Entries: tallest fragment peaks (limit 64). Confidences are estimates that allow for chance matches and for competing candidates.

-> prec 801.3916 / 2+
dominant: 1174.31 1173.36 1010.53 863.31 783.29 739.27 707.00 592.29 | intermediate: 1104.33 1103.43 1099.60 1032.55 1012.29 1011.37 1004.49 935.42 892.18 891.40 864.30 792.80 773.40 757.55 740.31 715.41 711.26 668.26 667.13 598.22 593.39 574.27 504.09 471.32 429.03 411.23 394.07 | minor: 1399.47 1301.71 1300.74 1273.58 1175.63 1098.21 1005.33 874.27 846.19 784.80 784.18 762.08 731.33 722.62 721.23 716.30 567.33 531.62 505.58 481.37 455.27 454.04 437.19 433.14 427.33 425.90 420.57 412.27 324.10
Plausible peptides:
1. GDQKYFPVYANDGK, 90%
PTMs: none; Calculated mass: 1600.7522 Da; Error: +10.3 ppm; Share of listed intensity explained: 60%; Cleavages seen: 8 of 13; From protein: Glycine--tRNA ligase beta subunit (glyS, P67031); Location: 283-296; Precursor neutral mass: 1600.769 Da; Residues whose order the peaks leave open: G1-D2, P7-V8, N11-K14
Peak annotations: y8 at 863.31, y9 at 1010.53, y10 at 1173.36, b6 at 739.27, b5 at 592.29, y10 13C at 1174.31, y8 13C at 864.30, y6 at 667.13, y9 13C at 1011.37, b5-H2O at 574.27, b6 13C at 740.31, y12²⁺ at 715.41, a6 at 711.26, y5 at 504.09, b4 at 429.03, b5 13C at 593.39, y6 13C at 668.26, b8 at 935.42, b4-H2O at 411.23, y11 at 1301.71, b9 at 1098.21, y9²⁺ at 505.58, y4 at 433.14, y8-NH3 at 846.19, b6-H2O at 721.23

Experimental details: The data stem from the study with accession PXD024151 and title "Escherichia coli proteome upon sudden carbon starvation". The analysed material came from Escherichia coli. Sample details: material: cells. Protease: trypsin. Acquired on LTQ Orbitrap Elite with CID. Expect fragment mass errors of up to 0.5 m/z.